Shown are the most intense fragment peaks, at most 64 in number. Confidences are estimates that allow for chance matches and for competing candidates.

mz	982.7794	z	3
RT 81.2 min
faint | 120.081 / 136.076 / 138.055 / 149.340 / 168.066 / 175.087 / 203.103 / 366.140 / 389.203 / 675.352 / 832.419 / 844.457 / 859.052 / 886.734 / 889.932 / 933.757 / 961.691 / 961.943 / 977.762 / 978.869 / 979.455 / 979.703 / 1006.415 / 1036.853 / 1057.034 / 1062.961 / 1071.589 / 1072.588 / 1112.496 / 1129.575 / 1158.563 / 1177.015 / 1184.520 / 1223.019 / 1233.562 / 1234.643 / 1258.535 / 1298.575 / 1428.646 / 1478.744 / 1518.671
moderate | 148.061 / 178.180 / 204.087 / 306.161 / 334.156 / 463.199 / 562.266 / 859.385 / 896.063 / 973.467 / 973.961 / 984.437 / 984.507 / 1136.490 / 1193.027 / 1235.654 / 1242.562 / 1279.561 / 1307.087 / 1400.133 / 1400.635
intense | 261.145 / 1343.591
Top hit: FWEVISDEHGIDPTGSYHGDSDLQLE (0.90)
Mods: none
Precursor mass error: +5.8 ppm
Matched intensity: 55%
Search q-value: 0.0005
Measured neutral mass: 2945.316 Da
Termini: one end was not made by the enzyme
Order not fixed by the main ion series: S6-D12, P13-D22
Fragment assignments: 120.081 -> imm F | 136.076 -> imm Y | 148.061 -> y1 | 261.145 -> y2 | 306.161 -> a2 | 334.156 -> b2 | 389.203 -> y3 | 463.199 -> b3 | 562.266 -> b4 | 675.352 -> b5 | 933.757 -> y25+++ | 1136.490 -> y21++ | 1184.520 -> y22-NH3++ | 1193.027 -> y22++ | 1223.019 -> b22++ | 1233.562 -> y23-H2O++ | 1242.562 -> y23++ | 1279.561 -> b23++ | 1298.575 -> y24-NH3++ | 1307.087 -> y24++ | 1343.591 -> b24++ | 1400.133 -> b25++ | 1400.635 -> b25++ isotope | 1428.646 -> b12 | 1518.671 -> y14

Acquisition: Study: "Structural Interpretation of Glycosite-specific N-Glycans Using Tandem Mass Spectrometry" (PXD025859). Sample details: organism: Mus musculus; material: brain; treatment: hexosaminidase. The protein sample was treated with trypsin for digestion. Instrument: Orbitrap Fusion Lumos (fragmentation by HCD).